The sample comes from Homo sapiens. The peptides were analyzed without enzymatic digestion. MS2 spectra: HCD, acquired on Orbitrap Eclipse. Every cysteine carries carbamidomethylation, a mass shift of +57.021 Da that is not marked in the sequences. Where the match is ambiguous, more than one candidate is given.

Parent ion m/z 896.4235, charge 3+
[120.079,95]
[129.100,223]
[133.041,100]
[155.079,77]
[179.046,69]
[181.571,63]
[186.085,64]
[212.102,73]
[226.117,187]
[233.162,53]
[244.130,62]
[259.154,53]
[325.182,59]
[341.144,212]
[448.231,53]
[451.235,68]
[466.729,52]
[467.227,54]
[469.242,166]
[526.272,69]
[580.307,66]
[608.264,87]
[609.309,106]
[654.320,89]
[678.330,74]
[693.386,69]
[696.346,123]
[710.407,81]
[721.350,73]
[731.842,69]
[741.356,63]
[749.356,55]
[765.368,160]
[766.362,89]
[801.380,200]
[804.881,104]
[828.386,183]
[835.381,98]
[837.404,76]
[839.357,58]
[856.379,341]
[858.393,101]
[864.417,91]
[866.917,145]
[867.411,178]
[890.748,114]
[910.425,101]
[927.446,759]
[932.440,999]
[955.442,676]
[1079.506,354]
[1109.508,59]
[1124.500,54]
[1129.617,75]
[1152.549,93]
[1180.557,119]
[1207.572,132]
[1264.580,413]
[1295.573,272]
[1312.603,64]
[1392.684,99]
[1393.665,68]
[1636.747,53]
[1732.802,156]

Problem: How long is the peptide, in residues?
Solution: Peptide length = 23 residues.

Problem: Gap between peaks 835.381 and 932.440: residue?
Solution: Gap: 97.059 | Match: proline (P) | Residue mass: 97.053

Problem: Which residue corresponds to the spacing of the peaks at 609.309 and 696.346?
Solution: The two peaks differ by 87.037; this matches serine (S), residue mass 87.032.

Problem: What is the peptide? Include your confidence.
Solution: RFFSASCVPGADKGQFPNLCRLC
P(correct): 99%

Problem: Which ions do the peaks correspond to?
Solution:
932.440  y7
927.446  a8
955.442  b8
1264.580  y10
1079.506  y8
856.379  b7
1295.573  b12
341.144  internal-PGAD
226.117  internal-PGA
867.411  y15++ iso1
469.242  internal-PGADK
1732.802  y15
866.917  y15++
1207.572  y9
696.346  b6
1180.557  b11
890.748  precursor-NH3+++
609.309  b5
804.881  b15++
858.393  y15-NH3++
133.041  imm C(cam)
1392.684  y11
835.381  y6
120.079  imm F
608.264  y4
155.079  internal-PG
678.330  b6-H2O
721.350  y5
212.102  internal-PN
179.046  y1
731.842  b14-H2O++
186.085  internal-GQ
244.130  internal-DK
1109.508  b10
839.357  b7-NH3
467.227  y7++ iso1
448.231  y3
466.729  y7++

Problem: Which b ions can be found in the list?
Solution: b5, b6, b7, b8, b10, b11, b12 and b15.

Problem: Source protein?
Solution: Lactotransferrin (LTF, P02788), residues 170 to 192.